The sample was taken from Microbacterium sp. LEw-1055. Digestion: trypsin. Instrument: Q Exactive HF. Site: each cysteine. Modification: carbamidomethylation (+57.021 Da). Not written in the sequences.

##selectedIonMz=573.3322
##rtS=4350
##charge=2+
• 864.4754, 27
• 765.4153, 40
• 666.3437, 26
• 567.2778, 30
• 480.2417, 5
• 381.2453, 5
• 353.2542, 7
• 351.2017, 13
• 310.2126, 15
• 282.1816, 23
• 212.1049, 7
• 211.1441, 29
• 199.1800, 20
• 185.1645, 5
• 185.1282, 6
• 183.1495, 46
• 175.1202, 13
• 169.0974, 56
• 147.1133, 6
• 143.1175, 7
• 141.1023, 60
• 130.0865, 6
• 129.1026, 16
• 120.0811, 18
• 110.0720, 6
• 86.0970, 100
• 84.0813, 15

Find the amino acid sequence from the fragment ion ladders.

Precursor m/z 573.3322 at 2+ works out to 1144.650 Da neutral mass.

The y ions, taken from the C-terminus, build up from water plus a proton (19.018):
y1 147.1133: +128.0955 = K
y3 351.2017: +204.0884 = a gap consistent with F + G
y4 480.2417: +129.0400 = E
y5 567.2778: +87.0361 = S
y6 666.3437: +99.0659 = V
y7 765.4153: +99.0716 = V
y8 864.4754: +99.0601 = V
Gap from the last y ion to MH+: 281.18 = an unassigned stretch

Here is the b series, read from the N-terminus and starting from a proton (1.007):
b2 169.0974: +168.0901 = a gap consistent with A + P
b3 282.1816: +113.0842 = L/I
b4 381.2453: +99.0637 = V

Putting the steps together: [168.0901]LVVVSE[204.0884]K. This is not a full sequence. Mass does not tell L from I, so L stands for either.

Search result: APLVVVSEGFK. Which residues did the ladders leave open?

Gap 168.0901 -> AP (168.090)
Gap 204.0884 -> GF (204.090)
Peptide mass: 1144.649 Da (calculated).

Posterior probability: 99%
Matched peaks: {"L/I immonium": 86.0970, "a2": 141.1023, "b2": 169.0974, "int(PL-28)": 183.1495, "y7": 765.4153, "y5": 567.2778, "int(PL)": 211.1441, "y8": 864.4754, "y6": 666.3437, "b3": 282.1816, "F immonium": 120.0811, "y1-18": 129.1026, "int(PLV)": 310.2126, "K-17 immonium": 84.0813, "y3": 351.2017, "a4": 353.2542, "y1-17": 130.0865, "y1": 147.1133, "b4": 381.2453, "y4": 480.2417}